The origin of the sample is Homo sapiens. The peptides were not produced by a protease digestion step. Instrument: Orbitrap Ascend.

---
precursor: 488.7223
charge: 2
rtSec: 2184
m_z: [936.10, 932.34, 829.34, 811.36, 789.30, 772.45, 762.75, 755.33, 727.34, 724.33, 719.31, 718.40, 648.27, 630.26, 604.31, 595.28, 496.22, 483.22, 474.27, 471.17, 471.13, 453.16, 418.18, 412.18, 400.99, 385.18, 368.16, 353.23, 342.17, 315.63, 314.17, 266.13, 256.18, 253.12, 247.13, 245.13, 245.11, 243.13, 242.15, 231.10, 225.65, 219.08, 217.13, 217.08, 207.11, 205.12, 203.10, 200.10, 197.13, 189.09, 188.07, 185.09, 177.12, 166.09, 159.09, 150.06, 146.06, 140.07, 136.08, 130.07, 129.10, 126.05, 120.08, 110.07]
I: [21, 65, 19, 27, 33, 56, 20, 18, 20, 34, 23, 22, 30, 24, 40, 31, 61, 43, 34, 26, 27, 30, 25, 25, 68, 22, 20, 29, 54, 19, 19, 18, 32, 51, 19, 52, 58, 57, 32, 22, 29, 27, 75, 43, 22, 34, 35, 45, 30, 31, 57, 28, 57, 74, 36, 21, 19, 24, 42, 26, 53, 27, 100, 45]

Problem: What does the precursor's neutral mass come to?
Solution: From (m/z − 1.00728) × 2 we get 975.430 Da.

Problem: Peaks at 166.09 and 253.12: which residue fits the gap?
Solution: Gap of 87.03 observed, consistent with residue mass 87.03 for serine (S).

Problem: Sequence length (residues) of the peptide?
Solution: Residues: 8.

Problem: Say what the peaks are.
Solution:
110.07	immonium H
120.08	immonium F
166.09	y1
203.10	a2
231.10	b2
253.12	y2
368.16	b3
496.22	b4
595.28	b5
724.33	b6
811.36	b7

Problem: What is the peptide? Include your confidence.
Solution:
- TEHQVESF, 0.99